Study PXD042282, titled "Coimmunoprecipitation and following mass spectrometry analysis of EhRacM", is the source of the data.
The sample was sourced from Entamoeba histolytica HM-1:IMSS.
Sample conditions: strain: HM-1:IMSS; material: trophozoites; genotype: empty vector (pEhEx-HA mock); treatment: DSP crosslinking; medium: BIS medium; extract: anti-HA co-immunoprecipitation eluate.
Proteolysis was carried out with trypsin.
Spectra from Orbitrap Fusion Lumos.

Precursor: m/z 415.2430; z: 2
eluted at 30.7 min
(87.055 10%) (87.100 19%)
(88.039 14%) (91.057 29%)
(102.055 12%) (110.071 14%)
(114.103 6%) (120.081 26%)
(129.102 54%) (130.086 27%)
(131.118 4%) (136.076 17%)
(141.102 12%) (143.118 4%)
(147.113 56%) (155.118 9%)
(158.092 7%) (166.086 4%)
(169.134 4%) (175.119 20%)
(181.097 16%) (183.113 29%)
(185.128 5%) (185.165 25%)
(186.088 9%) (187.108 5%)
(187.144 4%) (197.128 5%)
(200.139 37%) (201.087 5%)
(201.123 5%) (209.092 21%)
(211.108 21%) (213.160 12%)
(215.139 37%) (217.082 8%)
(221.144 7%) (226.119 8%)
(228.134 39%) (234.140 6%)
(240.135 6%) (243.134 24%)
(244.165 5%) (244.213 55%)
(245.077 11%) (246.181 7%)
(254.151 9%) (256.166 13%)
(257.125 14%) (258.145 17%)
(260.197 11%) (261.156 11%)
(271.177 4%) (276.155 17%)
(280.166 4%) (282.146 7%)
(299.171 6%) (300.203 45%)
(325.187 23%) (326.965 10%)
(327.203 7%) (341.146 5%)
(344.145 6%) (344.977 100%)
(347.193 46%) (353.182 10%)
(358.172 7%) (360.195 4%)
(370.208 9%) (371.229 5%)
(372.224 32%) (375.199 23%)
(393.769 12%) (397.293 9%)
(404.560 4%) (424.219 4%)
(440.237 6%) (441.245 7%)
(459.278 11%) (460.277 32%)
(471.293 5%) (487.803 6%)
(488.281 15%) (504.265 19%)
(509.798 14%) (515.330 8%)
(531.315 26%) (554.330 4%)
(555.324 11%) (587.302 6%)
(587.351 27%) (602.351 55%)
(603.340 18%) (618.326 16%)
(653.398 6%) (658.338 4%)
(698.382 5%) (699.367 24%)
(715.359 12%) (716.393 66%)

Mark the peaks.
y1 at 147.113, y2 at 276.155, y3 at 347.193, y4 at 460.277, y5 at 531.315, y6 at 602.351, y7 at 716.393, b2 at 228.134, b3 at 299.171, b4 at 370.208, b6 at 554.330, y1-H2O at 129.102, y1-NH3 at 130.086, y2-H2O at 258.145, y7-H2O at 698.382, y7-NH3 at 699.367, b2-NH3 at 211.108, b3-NH3 at 282.146, b4-NH3 at 353.182, a2 at 200.139, a3 at 271.177, internal AAI at 256.166, internal NAA at 257.125, internal AAIA at 327.203, imm N at 87.055, imm E at 102.055

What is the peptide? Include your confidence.
1. LNAAIAEK (99%)